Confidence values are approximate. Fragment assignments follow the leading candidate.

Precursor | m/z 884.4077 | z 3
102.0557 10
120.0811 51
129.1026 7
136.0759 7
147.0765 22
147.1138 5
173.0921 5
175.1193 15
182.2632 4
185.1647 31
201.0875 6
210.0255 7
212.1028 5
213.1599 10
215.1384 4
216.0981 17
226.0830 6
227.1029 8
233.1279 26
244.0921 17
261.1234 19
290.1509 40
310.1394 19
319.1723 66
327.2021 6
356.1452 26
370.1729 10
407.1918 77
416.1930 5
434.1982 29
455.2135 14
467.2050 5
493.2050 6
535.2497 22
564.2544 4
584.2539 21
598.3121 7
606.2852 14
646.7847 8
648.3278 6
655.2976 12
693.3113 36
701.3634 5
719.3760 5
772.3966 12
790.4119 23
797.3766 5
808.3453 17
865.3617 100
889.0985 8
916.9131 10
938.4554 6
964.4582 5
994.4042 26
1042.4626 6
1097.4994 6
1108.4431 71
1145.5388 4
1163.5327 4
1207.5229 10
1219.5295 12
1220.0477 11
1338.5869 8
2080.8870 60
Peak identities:
- 175.1193: y1 +R
- 319.1723: y3 +GS
- 434.1982: y4 +N[Deamidated]
- 535.2497: y5 +T
- 606.2852: y6 +A
- 693.3113: y7 +S
- 808.3453: y8 +D
- 865.3617: y9 +G
- 994.4042: y10 +E
- 1108.4431: y11 +N
- 1207.5229: y12 +V
- 290.1509: b3 +AAF
- 648.3278: b7
- 719.3760: b8 +A
- 790.4119: b9 +A
- 1145.5388: b12 +PEE
- 416.1930: y4-18
- 701.3634: b8-18
- 772.3966: b9-18
- 173.0921: TA internal
- 201.0875: EA internal
- 216.0981: NE-28 internal
- 226.0830: NE-18 internal
- 227.1029: PE internal
- 244.0921: NE internal
- 356.1452: PEE internal
- 455.2135: PEEV internal
- 584.2539: PEEVE internal
- 655.2976: PEEVEA internal
- 102.0557: imm(E)
- 120.0811: imm(F)
Proposed peptides:
- AAFLSGTAAPEEVEAVNEGDSATN[Deamidated]GSR (prob. 0.99)
Theoretical neutral mass: 2650.1994 Da; Mass error: +0.7 ppm; Protein: Nucleoside diphosphate kinase (Tb11.02.1260, Q386D5); Location: 64-90; Neutral mass: 2650.201 Da

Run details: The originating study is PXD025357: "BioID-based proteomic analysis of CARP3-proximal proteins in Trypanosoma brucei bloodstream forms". The sample derives from Trypanosoma brucei. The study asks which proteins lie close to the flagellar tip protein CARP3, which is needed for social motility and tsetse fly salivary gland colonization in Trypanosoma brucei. Experimental condition: material: cells; time: bloodstream form. Enzyme: trypsin. Data were collected on Q Exactive. Fragments with a clear isotope pattern were recalculated as singly charged ions.